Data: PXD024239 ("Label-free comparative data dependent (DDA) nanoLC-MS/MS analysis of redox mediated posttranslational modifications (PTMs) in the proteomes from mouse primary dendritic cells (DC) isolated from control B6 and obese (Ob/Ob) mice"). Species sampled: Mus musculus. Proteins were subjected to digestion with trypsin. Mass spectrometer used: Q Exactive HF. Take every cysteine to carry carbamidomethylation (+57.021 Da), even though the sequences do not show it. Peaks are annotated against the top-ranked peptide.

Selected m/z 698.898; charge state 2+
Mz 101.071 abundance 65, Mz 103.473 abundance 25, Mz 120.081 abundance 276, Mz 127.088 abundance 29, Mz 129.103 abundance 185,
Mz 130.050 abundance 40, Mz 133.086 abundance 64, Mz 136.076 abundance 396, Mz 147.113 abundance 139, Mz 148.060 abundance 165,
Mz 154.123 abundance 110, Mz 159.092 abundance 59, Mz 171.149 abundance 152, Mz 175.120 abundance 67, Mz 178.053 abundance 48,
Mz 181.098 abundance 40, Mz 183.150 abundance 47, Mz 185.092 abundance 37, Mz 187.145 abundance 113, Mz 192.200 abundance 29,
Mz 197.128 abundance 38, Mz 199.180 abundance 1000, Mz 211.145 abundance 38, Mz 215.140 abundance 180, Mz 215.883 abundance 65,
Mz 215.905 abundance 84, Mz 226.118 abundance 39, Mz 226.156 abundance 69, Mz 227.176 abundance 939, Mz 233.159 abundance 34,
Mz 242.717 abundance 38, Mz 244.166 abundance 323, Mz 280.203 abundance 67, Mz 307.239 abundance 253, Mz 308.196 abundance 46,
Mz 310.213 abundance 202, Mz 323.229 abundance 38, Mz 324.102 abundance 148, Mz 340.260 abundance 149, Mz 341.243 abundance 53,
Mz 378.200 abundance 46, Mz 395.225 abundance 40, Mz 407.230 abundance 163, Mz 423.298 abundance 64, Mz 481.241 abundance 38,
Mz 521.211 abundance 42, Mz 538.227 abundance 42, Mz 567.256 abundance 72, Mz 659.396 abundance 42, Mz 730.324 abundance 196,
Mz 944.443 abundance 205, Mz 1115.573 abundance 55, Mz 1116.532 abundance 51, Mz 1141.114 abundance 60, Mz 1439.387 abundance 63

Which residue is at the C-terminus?
K, lysine.

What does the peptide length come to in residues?
11 residues.

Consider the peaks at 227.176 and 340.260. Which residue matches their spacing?
Difference 113.084, in line with leucine or isoleucine (L/I) (residue mass 113.084).

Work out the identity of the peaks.
147.113 -> y(1), 244.166 -> y(2), 407.230 -> y(3), 567.256 -> y(4), 730.324 -> y(5), 227.176 -> b(2), 340.260 -> b(3), 129.103 -> y(1)-H2O, 226.156 -> y(2)-H2O, 199.180 -> a(2), 187.145 -> internal-LT-CO, 197.128 -> internal-LT-H2O, 215.140 -> internal-LT, 324.102 -> internal-YC, 378.200 -> internal-TIY, 136.076 -> Y immonium

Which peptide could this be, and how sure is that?
LLLLTIYCYPK
Conf.: 99%

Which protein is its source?
Nuclear antigen Sp100 (Sp100, Q8C405), residues 482 to 492.

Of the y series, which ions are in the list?
y1, y2, y3, y4 and y5.

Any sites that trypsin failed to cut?
Zero.